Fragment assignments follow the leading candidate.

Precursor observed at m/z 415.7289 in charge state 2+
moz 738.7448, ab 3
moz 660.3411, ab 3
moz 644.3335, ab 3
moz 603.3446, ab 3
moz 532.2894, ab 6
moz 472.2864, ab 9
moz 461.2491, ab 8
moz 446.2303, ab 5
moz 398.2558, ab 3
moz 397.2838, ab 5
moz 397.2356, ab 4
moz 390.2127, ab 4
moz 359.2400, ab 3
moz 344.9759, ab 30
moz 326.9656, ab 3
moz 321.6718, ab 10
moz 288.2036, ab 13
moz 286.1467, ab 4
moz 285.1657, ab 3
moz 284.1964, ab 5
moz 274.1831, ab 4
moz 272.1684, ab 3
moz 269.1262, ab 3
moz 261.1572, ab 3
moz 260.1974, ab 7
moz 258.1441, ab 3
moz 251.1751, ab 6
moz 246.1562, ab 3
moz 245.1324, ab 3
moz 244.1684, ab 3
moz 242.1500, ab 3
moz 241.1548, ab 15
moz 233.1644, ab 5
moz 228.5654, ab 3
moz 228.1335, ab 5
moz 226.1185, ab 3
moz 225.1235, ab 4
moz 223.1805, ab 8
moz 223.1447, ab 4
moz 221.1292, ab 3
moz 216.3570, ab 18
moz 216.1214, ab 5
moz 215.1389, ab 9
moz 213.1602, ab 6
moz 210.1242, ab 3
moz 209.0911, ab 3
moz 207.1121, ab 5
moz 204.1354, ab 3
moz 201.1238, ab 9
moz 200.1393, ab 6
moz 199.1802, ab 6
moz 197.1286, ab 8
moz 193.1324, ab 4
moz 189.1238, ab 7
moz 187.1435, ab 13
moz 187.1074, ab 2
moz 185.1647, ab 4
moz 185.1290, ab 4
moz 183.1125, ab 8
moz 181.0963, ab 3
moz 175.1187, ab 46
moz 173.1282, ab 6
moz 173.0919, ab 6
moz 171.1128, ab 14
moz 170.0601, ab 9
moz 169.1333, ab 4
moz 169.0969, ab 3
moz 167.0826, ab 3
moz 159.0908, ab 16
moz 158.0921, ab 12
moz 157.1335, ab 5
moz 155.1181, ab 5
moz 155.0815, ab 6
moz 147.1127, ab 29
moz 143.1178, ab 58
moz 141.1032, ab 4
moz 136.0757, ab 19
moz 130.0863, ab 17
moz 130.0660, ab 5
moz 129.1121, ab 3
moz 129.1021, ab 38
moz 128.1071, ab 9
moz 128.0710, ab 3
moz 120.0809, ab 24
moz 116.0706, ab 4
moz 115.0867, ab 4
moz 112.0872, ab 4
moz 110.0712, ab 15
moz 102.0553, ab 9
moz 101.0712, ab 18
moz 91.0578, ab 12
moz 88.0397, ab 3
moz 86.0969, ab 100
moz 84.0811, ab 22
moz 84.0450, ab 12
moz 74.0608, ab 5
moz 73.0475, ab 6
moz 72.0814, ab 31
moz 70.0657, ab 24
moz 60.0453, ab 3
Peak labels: 84.05 = Imm-Q-17, 84.08 = Imm-K-17, 86.10 = Imm-L/I, 101.07 = Imm-Q, 129.10 = y1-18, 130.09 = y1-17, 143.12 = a2, 147.11 = y1, 159.09 = Imm-W, 171.11 = b2, 390.21 = y3, 461.25 = y4, 532.29 = y5, 660.34 = y6
Best hit: GLQAAGWK
Match probability: 95%
PTMs: none; Chemical formula: C38H59N11O10; Monoisotopic mass: 829.4446 Da; Precursor error: -1.7 ppm; Bond coverage: 5 of 7; From protein: RUS family member 1 (Rusf1, Q91W34); Location: 435-442; Species: Mus musculus; Precursor neutral mass: 829.443 Da

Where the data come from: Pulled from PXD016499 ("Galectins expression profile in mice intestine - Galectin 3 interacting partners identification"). Source species: Mus musculus. Conditions of this sample: strain: C57BL/6; material: jejunum enterocytes. The sample was digested using trypsin. Spectra were acquired by HCD fragmentation.